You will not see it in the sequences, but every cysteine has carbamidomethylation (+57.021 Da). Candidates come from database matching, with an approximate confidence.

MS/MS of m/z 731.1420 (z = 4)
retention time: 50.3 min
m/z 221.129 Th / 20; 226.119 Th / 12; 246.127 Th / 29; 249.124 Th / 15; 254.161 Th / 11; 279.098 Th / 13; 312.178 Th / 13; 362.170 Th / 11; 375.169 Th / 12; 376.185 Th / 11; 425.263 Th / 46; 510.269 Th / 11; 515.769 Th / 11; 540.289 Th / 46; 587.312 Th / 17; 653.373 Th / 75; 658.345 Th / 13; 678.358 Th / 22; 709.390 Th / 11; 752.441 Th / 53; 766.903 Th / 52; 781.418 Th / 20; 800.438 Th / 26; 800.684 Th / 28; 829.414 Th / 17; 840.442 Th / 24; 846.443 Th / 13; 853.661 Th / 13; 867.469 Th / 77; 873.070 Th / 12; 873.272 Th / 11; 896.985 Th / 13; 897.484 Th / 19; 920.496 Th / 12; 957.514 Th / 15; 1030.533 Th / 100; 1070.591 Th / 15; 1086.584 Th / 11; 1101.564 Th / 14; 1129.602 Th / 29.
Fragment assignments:
mz,ion
312.18,y2 +HR
425.26,y3 +L
540.29,y4 +D
653.37,y5 +L
752.44,y6 +V
867.47,y7 +D
1030.53,y8 +Y
515.77,y8^2
1129.60,y9 +V
254.16,b2 +RP
587.31,b4 +WF
658.35,b5 +A
829.41,b7 +GN
957.51,b8 +K
1070.59,b9 +I
709.39,b12^2 +TFV
766.90,b13^2 +D
840.44,b14^2 +F
896.99,b15^2 +L
221.13,internal TF-CO
249.12,internal TF
279.10,internal YD
362.17,internal FVD
376.19,internal DFL
897.48,b15^2 13C
Top candidate: RPWFAGNKITFVDFLVYDVLDLHR
Chance of being right: 99%
Calculated monoisotopic mass: 2920.5388 Da | Precursor mass error: +0.0 ppm | Share of listed intensity explained: 75% | Bond coverage: 17 of 23 | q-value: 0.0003 | Protein match: Glutathione S-transferase Mu 1 (GSTM1, P09488) | Residues: 145-168 | Taxon: Homo sapiens

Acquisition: The origin of the sample is Homo sapiens. The sample: material: cell lysate GST pull-down; extract: GST affinity purification, tryptic peptides. Protein digestion was performed with trypsin. Instrument = Q Exactive; fragmentation = HCD.